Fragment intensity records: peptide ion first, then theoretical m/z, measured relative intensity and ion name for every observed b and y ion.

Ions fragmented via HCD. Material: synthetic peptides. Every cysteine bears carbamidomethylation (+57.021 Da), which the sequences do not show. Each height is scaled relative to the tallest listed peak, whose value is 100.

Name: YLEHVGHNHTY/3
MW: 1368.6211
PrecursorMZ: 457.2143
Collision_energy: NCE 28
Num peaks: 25
182.08 19 y1
272.13 1 b4 2+
277.15 19 b2
283.13 29 y2
336.15 3 y5 2+
364.66 4 y6 2+
414.19 6 y7 2+
418.71 2 b7 2+
420.19 7 y3
475.73 2 b8 2+
482.72 42 y8 2+
534.23 9 y4
543.26 8 b4
544.26 13 b9 2+
547.24 81 y9 2+
594.78 39 b10 2+
603.79 100 y10 2+
642.32 3 b5
671.29 5 y5
699.35 1 b6
728.31 25 y6
827.38 17 y7
836.40 1 b7
950.45 4 b8
964.44 2 y8

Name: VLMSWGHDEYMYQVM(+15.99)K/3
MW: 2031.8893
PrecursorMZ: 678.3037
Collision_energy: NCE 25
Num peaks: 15
147.11 1 y1
213.16 24 b2
294.15 3 y2
342.67 1 y5 2+
393.22 3 y3
521.28 2 y4
680.29 1 y10 2+
684.34 5 y5
708.80 5 y11 2+
801.84 7 y12 2+
815.38 3 y6
845.36 30 y13 2+
910.88 100 y14 2+
967.42 15 y15 2+
1218.52 1 b10

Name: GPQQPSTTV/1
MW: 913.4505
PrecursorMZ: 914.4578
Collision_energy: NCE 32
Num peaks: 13
155.08 13 b2
219.13 5 y2
283.14 30 b3
320.18 8 y3
407.21 3 y4
411.20 55 b4
504.27 100 y5
508.25 5 b5
595.28 5 b6
632.33 8 y6
696.33 7 b7
797.38 5 b8
857.44 2 y8

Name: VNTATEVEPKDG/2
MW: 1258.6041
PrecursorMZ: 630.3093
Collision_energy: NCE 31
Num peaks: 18
191.07 3 y2
214.12 18 b2
315.17 24 b3
319.16 8 y3
386.20 11 b4
416.21 100 y4
437.71 4 y8 2+
487.25 4 b5
523.75 2 y10 2+
545.26 16 y5
616.29 4 b6
644.33 18 y6
715.36 2 b7
773.37 16 y7
844.40 2 b8
874.42 46 y8
945.45 30 y9
1046.50 31 y10

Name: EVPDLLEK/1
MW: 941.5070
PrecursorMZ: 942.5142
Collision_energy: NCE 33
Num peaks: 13
147.11 8 y1
229.12 8 b2
276.16 15 y2
326.17 80 b3
389.24 24 y3
441.20 4 b4
502.32 26 y4
554.28 14 b5
617.35 5 y5
667.37 8 b6
714.40 100 y6
796.41 3 b7
813.47 4 y7

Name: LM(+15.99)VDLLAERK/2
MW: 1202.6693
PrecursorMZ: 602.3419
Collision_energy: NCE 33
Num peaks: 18
147.11 6 y1
261.13 72 b2
303.21 14 y2
360.20 10 b3
365.23 3 y6 2+
422.75 4 y7 2+
432.26 9 y3
472.28 11 y8 2+
475.22 17 b4
503.29 37 y4
545.80 26 y9 2+
588.31 6 b5
616.38 39 y5
701.39 1 b6
729.46 42 y6
844.49 62 y7
943.56 100 y8
1090.59 4 y9

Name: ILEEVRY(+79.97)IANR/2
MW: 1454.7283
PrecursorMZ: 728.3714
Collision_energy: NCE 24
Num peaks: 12
175.12 76 y1
227.18 36 b2
289.16 52 y2
360.20 47 y3
436.71 20 y6 2+
486.24 99 y7 2+
550.77 100 y8 2+
615.29 74 y9 2+
671.83 59 y10 2+
1096.54 55 b8
1167.58 50 b9
1281.62 61 b10

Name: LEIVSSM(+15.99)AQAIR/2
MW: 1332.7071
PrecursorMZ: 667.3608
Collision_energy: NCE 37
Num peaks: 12
175.12 13 y1
243.13 100 b2
288.20 3 y2
356.22 12 b3
359.24 6 y3
487.30 4 y4
558.34 12 y5
705.37 3 y6
792.40 7 y7
879.44 27 y8
978.50 12 y9
1091.59 4 y10

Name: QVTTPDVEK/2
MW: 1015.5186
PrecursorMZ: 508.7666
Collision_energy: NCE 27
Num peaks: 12
147.11 8 y1
228.13 14 b2
276.16 7 y2
294.16 7 y5 2+
329.18 2 b3
344.68 5 y6 2+
375.22 11 y3
490.25 3 y4
587.30 100 y5
688.35 20 y6
789.40 64 y7
888.47 4 y8

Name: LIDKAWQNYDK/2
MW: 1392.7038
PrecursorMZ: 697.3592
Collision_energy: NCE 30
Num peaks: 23
147.11 27 y1
227.18 30 b2
262.14 28 y2
342.20 19 b3
425.20 17 y3
470.30 11 b4
485.26 1 b8 2+
526.76 34 y8 2+
539.25 32 y4
541.33 33 b5
584.28 84 y9 2+
640.82 43 y10 2+
667.30 27 y5
727.41 12 b6
853.38 81 y6
855.47 10 b7
924.42 100 y7
969.52 6 b8
1052.52 28 y8
1132.58 5 b9
1167.54 99 y9
1247.61 12 b10
1280.63 4 y10